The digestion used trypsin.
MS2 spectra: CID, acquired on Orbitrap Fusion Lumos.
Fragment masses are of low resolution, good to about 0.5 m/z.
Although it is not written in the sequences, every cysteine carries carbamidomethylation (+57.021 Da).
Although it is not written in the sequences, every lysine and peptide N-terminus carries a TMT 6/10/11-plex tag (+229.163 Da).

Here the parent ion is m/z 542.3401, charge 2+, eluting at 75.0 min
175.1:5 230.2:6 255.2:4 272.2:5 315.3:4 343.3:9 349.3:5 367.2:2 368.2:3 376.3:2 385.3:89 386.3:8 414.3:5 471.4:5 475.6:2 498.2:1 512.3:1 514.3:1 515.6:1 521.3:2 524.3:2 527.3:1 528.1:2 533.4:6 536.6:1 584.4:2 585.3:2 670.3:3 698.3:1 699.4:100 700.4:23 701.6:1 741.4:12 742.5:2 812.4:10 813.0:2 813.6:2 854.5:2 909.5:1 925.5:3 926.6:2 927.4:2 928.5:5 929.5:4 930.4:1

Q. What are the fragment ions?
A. 175.1 -> y1; 255.2 -> y2-17; 272.2 -> y2; 315.3 -> a1; 343.3 -> b1; 367.2 -> y3-18; 368.2 -> y3-17; 385.3 -> y3; 414.3 -> b2; 471.4 -> b3; 533.4 -> prec-18^2+; 584.4 -> b4; 670.3 -> y6; 699.4 -> b5; 700.4 -> b5 isotope; 741.4 -> y7; 742.5 -> y7 isotope; 812.4 -> b6

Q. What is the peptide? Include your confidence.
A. IAGIDIPR
Assignment confidence: firm, 99%
Lower-ranked matches: nothing close

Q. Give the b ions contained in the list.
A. b1, b2, b3, b4, b5 and b6.

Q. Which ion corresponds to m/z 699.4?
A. Identity of m/z 699.4: b5 - the first 5 residues (IAGID), charge 1+.

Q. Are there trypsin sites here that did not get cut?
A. Zero missed sites.

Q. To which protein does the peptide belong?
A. 30S ribosomal protein S13 (rps13, B1X4Y7), residues 4 to 11 (not unique: other genes encoding it, 1).